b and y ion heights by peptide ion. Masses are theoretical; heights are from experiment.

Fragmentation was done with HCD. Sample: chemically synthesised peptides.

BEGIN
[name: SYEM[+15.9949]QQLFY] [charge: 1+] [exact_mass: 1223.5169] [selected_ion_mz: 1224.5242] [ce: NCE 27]
|Product m/z|norm. int.|assignment|
|:-:|:-:|:-:|
|182.081|2|y1|
|251.103|15|b2|
|329.150|10|y2|
|380.145|30|b3|
|527.181|58|b4|
|570.292|10|y4|
|655.239|57|b5|
|698.351|5|y5|
|783.298|100|b6|
|845.386|5|y6|
|896.382|91|b7|
|1043.450|29|b8|
END

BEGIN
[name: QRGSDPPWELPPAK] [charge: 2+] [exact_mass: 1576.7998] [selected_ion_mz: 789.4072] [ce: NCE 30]
|Product m/z|norm. int.|assignment|
|:-:|:-:|:-:|
|147.113|3|y1|
|285.167|2|b2|
|315.203|7|y3|
|412.255|64|y4|
|462.720|2|b8(2+)|
|525.340|6|y5|
|544.247|100|b5|
|583.783|4|b10(2+)|
|632.309|3|b11(2+)|
|680.836|2|b12(2+)|
|716.354|2|b13(2+)|
|924.432|2|b8|
|1034.567|49|y9|
|1053.475|16|b9|
|1166.559|26|b10|
END

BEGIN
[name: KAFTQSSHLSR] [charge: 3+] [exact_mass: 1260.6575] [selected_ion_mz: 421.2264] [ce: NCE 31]
|Product m/z|norm. int.|assignment|
|:-:|:-:|:-:|
|175.119|15|y1|
|200.139|5|b2|
|256.651|23|y4(2+)|
|262.151|33|y2|
|300.167|6|y5(2+)|
|343.683|7|y6(2+)|
|347.208|2|b3|
|375.235|56|y3|
|407.712|8|y7(2+)|
|448.255|5|b4|
|458.236|40|y8(2+)|
|512.294|46|y4|
|531.770|27|y9(2+)|
|567.289|21|y10(2+)|
|576.314|3|b5|
|599.326|44|y5|
|663.346|1|b6|
|686.358|100|y6|
|750.378|3|b7|
|814.417|50|y7|
|915.464|50|y8|
END

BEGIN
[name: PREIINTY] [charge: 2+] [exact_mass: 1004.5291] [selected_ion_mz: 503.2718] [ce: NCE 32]
|Product m/z|norm. int.|assignment|
|:-:|:-:|:-:|
|182.081|58|y1|
|248.648|6|b4(2+)|
|254.161|11|b2|
|283.129|41|y2|
|305.190|4|b5(2+)|
|362.211|13|b6(2+)|
|383.204|17|b3|
|397.172|2|y3|
|412.735|7|b7(2+)|
|496.288|74|b4|
|609.372|83|b5|
|723.415|100|b6|
|824.462|19|b7|
END